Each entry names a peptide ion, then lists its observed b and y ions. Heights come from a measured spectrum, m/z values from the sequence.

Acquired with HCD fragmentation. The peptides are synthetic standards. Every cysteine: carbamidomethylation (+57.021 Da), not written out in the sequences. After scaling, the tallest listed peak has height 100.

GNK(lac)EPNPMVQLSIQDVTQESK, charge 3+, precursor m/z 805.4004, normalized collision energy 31
147.113 [48] [y1]
172.072 [7] [b2]
182.097 [2] [y3 2+]
234.145 [26] [y2]
246.127 [7] [y4 2+]
346.185 [5] [y6 2+]
356.667 [3] [b6 2+]
363.187 [14] [y3]
372.188 [100] [b3]
405.193 [36] [b7 2+]
467.727 [2] [y8 2+]
501.230 [53] [b4]
520.247 [16] [b9 2+]
524.269 [7] [y9 2+]
584.277 [6] [b10 2+]
592.294 [45] [y5]
598.283 [13] [b5]
640.819 [3] [b11 2+]
684.335 [23] [b12 2+]
688.357 [6] [y12 2+]
691.362 [25] [y6]
712.326 [55] [b6]
803.411 [5] [y14 2+]
809.379 [8] [b7]
851.938 [2] [y15 2+]
862.420 [4] [b15 2+]
934.448 [71] [y8]
940.419 [32] [b8]
957.485 [3] [y17 2+]
1039.488 [18] [b9]
1047.532 [21] [y9]
1091.028 [1] [b19 2+]
1134.544 [80] [b20 2+]
1134.564 [80] [y10]
1167.546 [13] [b10]
1247.648 [23] [y11]
1367.662 [8] [b12]
1375.706 [18] [y12]
1474.775 [1] [y13]

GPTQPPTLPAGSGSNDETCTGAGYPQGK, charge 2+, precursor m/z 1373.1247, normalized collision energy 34
204.134 [14] [y2]
384.188 [11] [b4]
429.246 [100] [y4]
649.330 [15] [y6]
792.425 [19] [b8]
1181.534 [26] [y24 2+]

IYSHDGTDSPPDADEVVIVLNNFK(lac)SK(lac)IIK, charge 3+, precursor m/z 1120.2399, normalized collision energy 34
147.113 [47] [y1]
260.197 [34] [y2]
373.281 [25] [y3]
660.429 [44] [y5]
800.824 [49] [b15 2+]
850.358 [33] [b16 2+]
889.369 [21] [b8]
976.401 [59] [b9]
1007.614 [20] [y7]
1121.656 [100] [y8]
1235.676 [53] [y21 2+]
1235.699 [53] [y9]
1348.783 [39] [y10]
1447.852 [24] [y11]
1471.597 [20] [b14]

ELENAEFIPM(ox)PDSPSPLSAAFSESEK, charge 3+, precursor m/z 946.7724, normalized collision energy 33
147.113 [43] [y1]
243.134 [100] [b2]
363.187 [18] [y3]
557.257 [23] [b5]
579.262 [13] [y5]
583.290 [21] [y11 2+]
675.333 [13] [y13 2+]
686.299 [16] [b6]
726.330 [29] [y6]
797.368 [32] [y7]
824.889 [54] [y16 2+]
833.368 [25] [b7]
868.405 [28] [y8]
946.452 [26] [b8]
955.437 [53] [y9]
1068.521 [22] [y10]
1165.573 [87] [y11]
1252.606 [26] [y12]
1287.593 [78] [b11]
1349.658 [52] [y13]
1436.690 [24] [y14]
1551.717 [12] [y15]
1648.770 [30] [y16]

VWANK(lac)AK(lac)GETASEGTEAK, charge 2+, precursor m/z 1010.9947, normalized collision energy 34
147.113 [16] [y1]
218.150 [20] [y2]
286.155 [71] [b2]
505.262 [23] [y5]
721.336 [32] [y7]
792.373 [33] [y8]
893.421 [32] [y9]
1079.485 [100] [y11]
1279.601 [61] [y12]
1350.638 [58] [y13]

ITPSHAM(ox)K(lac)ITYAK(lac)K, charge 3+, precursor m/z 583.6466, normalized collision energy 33
147.113 [44] [y1]
215.139 [77] [b2]
347.229 [64] [y2]
418.266 [41] [y3]
581.329 [35] [y4]
675.858 [39] [y10 2+]
682.377 [73] [y5]
719.374 [20] [y11 2+]
767.900 [100] [y12 2+]
795.461 [22] [y6]
818.424 [15] [y13 2+]
954.471 [13] [b8]
995.577 [14] [y7]
1142.613 [11] [y8]
1213.650 [15] [y9]

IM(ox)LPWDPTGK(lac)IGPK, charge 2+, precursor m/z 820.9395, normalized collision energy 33
147.113 [1] [y1]
244.166 [4] [y2]
261.127 [100] [b2]
301.187 [13] [y3]
374.211 [19] [b3]
414.271 [10] [y4]
435.258 [2] [y8 2+]
471.264 [1] [b4]
614.387 [3] [y5]
634.338 [19] [y11 2+]
671.409 [8] [y6]
690.880 [4] [y12 2+]
772.370 [1] [b6]
772.456 [3] [y7]
869.509 [92] [y8]
984.536 [30] [y9]
1170.615 [13] [y10]
1267.668 [73] [y11]
1380.752 [13] [y12]

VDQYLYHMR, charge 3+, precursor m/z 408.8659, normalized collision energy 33
175.119 [40] [y1]
215.103 [7] [b2]
222.113 [11] [y3 2+]
303.644 [10] [y4 2+]
306.159 [31] [y2]
343.161 [2] [b3]
360.187 [7] [y5 2+]
441.718 [3] [y6 2+]
443.218 [53] [y3]
606.282 [100] [y4]
719.366 [74] [y5]
882.429 [58] [y6]

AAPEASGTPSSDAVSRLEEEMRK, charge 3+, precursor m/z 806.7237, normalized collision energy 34
143.081 [5] [b2]
147.113 [7] [y1]
240.134 [3] [b3]
369.177 [5] [b4]
434.254 [17] [y3]
440.214 [5] [b5]
527.246 [2] [b6]
563.297 [5] [y4]
589.303 [2] [y9 2+]
674.356 [31] [y11 2+]
692.340 [5] [y5]
731.870 [2] [y12 2+]
775.386 [4] [y13 2+]
818.902 [4] [y14 2+]
867.428 [99] [y15 2+]
917.952 [17] [y16 2+]
934.466 [2] [y7]
946.463 [53] [y17 2+]
989.979 [80] [y18 2+]
1025.497 [100] [y19 2+]
1090.018 [40] [y20 2+]
1138.545 [17] [y21 2+]

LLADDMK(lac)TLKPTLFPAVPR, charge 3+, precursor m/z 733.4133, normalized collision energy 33
175.119 [24] [y1]
186.124 [5] [y3 2+]
227.175 [36] [b2]
270.169 [5] [y5 2+]
272.172 [5] [y2]
430.215 [15] [b7 2+]
442.277 [4] [y4]
539.330 [35] [y5]
686.398 [14] [y6]
770.466 [5] [y13 2+]
835.987 [6] [y14 2+]
893.500 [7] [y15 2+]
900.530 [6] [y8]
951.014 [9] [y16 2+]
986.532 [37] [y17 2+]
997.583 [100] [y9]
1043.074 [8] [y18 2+]
1125.678 [14] [y10]
1238.762 [13] [y11]
1339.810 [11] [y12]

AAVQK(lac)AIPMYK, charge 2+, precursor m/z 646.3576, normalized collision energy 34
143.081 [10] [b2]
147.113 [11] [y1]
242.150 [8] [b3]
310.176 [25] [y2]
370.208 [3] [b4]
441.217 [6] [y3]
461.757 [1] [y7 2+]
525.786 [3] [y8 2+]
538.269 [100] [y4]
570.325 [4] [b5]
575.320 [2] [y9 2+]
641.362 [5] [b6]
651.353 [10] [y5]
722.391 [16] [y6]
754.446 [2] [b7]
922.507 [22] [y7]
1050.565 [9] [y8]
1149.634 [3] [y9]

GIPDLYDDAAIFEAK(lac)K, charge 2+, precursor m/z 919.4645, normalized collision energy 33
147.113 [100] [y1]
171.113 [29] [b2]
347.229 [30] [y2]
418.266 [62] [y3]
532.785 [23] [y9 2+]
547.309 [26] [y4]
659.340 [93] [b6]
1064.562 [58] [y9]
1179.589 [55] [y10]

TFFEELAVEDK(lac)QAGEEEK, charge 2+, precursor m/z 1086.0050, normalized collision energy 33
147.113 [15] [y1]
249.123 [84] [b2]
276.155 [21] [y2]
396.192 [28] [b3]
405.198 [11] [y3]
525.234 [22] [b4]
534.241 [18] [y4]
591.262 [72] [y5]
654.277 [23] [b5]
662.299 [90] [y6]
767.361 [12] [b6]
790.358 [27] [y7]
838.398 [16] [b7]
990.474 [39] [y8]
1105.501 [55] [y9]
1181.536 [10] [b10]
1234.543 [100] [y10]
1333.612 [97] [y11]
1404.649 [91] [y12]
1517.733 [43] [y13]
1646.776 [14] [y14]
1775.818 [9] [y15]

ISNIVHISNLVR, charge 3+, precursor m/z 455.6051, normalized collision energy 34
175.119 [23] [y1]
201.123 [24] [b2]
274.187 [4] [y2]
315.166 [42] [b3]
387.271 [2] [y3]
419.748 [43] [y7 2+]
428.250 [3] [b4]
469.283 [12] [y8 2+]
501.314 [7] [y4]
525.825 [4] [y9 2+]
582.846 [3] [y10 2+]
588.346 [62] [y5]
626.362 [16] [y11 2+]
664.378 [10] [b6]
701.430 [70] [y6]
838.489 [100] [y7]
937.558 [47] [y8]
978.537 [2] [b9]
1050.642 [5] [y9]